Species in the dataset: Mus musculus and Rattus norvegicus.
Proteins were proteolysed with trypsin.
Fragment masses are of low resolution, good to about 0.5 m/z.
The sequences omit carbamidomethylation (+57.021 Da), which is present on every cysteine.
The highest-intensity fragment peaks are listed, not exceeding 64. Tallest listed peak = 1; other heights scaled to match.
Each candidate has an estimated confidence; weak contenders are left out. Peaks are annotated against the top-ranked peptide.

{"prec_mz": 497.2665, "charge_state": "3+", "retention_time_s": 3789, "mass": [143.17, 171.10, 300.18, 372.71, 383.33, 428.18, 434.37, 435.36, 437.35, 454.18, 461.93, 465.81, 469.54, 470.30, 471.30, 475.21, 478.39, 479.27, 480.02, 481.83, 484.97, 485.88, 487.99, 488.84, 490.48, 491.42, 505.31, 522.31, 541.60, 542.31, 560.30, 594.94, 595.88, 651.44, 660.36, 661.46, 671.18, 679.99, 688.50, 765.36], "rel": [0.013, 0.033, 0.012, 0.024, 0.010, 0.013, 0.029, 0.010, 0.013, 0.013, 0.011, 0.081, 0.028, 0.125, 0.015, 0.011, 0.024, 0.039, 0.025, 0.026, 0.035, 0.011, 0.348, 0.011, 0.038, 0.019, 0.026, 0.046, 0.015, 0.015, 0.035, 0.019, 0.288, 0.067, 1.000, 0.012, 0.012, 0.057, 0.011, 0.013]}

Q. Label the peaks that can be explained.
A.
m/z 372.71: y7++
m/z 465.81: y9++ +GE
m/z 522.31: y10++ +I
m/z 595.88: y11++ +F
m/z 660.36: y12++ +E
m/z 478.39: y13+++ +L
m/z 171.10: b2 +GL
m/z 560.30: b5 +EFI
m/z 651.44: y12-H2O++

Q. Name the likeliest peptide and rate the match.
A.
1) GLEFIGEIKPDGSK | 99%